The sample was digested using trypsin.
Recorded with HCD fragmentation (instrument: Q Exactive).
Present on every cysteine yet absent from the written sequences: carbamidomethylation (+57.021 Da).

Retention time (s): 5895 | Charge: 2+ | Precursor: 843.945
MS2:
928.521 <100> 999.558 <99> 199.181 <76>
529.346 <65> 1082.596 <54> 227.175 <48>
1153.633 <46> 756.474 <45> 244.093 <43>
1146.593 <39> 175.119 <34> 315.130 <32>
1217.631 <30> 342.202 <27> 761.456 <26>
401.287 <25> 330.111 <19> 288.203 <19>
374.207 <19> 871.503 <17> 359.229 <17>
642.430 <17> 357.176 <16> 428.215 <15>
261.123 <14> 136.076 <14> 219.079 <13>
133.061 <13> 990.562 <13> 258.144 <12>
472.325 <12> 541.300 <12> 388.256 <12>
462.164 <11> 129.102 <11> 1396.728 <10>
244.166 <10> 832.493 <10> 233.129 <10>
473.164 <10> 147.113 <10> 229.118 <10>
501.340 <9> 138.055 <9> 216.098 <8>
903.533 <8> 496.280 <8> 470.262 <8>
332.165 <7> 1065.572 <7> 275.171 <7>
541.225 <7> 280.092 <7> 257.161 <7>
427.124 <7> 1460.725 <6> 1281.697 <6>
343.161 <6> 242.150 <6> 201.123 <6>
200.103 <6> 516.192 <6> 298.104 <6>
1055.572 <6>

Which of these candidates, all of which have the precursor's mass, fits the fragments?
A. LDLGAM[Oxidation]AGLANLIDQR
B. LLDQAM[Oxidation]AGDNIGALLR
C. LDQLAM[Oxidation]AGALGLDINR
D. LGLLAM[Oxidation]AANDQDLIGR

Candidate B.

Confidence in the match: 0.99
Peaks accounted for: 175.119 y1, 199.181 a2, 200.103 internal QA, 201.123 internal LD-CO, 216.098 internal DQ-CO, 219.079 internal AM[Oxidation], 227.175 b2, 229.118 internal LD, 242.150 internal IGA, 244.093 internal DQ, 288.203 y2, 315.130 internal DQA, 342.202 b3, 343.161 internal DNI, 357.176 internal LDQ, 401.287 y3, 428.215 internal LDQA, 462.164 internal DQAM[Oxidation], 470.262 b4, 472.325 y4, 529.346 y5, 541.300 b5, 642.430 y6, 756.474 y7, 871.503 y8, 928.521 y9, 999.558 y10, 1082.596 y11-CH4SO, 1146.593 y11, 1153.633 y12-CH4SO, 1217.631 y12, 1281.697 y13-CH4SO, 1396.728 y14-CH4SO, 1460.725 y14